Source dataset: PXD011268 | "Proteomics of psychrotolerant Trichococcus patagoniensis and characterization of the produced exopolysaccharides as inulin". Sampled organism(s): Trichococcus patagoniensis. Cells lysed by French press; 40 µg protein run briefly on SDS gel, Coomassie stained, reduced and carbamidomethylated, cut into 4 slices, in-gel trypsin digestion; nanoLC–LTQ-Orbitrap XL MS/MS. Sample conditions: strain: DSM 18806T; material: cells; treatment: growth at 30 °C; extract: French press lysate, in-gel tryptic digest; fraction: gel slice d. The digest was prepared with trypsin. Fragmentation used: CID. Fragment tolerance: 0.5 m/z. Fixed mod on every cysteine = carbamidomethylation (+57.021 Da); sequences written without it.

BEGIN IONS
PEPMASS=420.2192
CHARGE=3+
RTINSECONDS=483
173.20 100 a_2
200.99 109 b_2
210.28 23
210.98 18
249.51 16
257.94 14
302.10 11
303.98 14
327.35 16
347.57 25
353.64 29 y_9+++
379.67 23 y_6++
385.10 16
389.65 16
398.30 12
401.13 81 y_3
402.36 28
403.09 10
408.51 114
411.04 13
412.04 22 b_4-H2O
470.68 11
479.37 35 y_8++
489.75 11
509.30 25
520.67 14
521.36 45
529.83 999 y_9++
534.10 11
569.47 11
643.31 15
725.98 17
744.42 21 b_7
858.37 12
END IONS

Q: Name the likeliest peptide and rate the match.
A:
- SITQADKNPER [0.99]

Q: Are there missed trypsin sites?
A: 1 (after K7).

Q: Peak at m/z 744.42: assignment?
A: Identity of m/z 744.42: b_7 - the first 7 residues (SITQADK), charge 1+.